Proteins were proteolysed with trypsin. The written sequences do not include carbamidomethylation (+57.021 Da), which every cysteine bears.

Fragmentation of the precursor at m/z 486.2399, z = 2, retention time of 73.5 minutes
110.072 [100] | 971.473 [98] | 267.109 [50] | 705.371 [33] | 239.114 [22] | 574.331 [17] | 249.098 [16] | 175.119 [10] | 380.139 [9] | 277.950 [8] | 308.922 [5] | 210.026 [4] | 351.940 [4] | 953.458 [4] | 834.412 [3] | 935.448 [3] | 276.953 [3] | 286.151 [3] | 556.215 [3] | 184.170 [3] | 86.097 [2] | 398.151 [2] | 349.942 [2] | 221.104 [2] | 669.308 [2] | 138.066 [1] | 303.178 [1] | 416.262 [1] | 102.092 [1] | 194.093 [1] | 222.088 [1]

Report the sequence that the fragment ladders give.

The precursor sits at m/z 486.2399 with charge 2+, so the neutral mass is 970.465 Da.

Starting from water plus a proton (19.018), the y series reads from the C-terminus:
y1 175.119: +156.101 = R
y2 303.178: +128.059 = Q
y3 416.262: +113.084 = L/I
y5 574.331: +158.069 = maybe A + S, or G + T; order not shown
y6 705.371: +131.040 = M
y7 834.412: +129.041 = E
MH+ exceeds the last y ion by 137.06, corresponding to H

From the N-terminus, the b series, with one proton (1.007) as its origin:
b2 267.109: +266.102 = maybe E + H; order not shown
b3 398.151: +131.042 = M
b5 556.215: +158.064 = maybe A + S, or G + T; order not shown
b6 669.308: +113.093 = L/I
Remaining mass between the last b ion and MH+ - H2O: 284.15 = maybe Q + R; order not shown

Reading, N- to C-terminus: HEM[158.064]LQR (unresolved stretches are given as masses). L = Leu or Ile.

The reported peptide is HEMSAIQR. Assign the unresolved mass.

158.064: SA, 158.069 by calculation
Total: 970.465 Da calculated, 970.465 Da from the precursor.

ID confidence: very strong
Peak assignments: 86.10: Imm-L/I, 110.07: Imm-H, 175.12: y(1), 239.11: a(2), 249.10: b(2)-H2O, 267.11: b(2), 286.15: y(2)-NH3, 303.18: y(2), 380.14: b(3)-H2O, 398.15: b(3), 416.26: y(3), 556.22: b(5), 574.33: y(5), 669.31: b(6), 705.37: y(6), 834.41: y(7), 971.47: precursor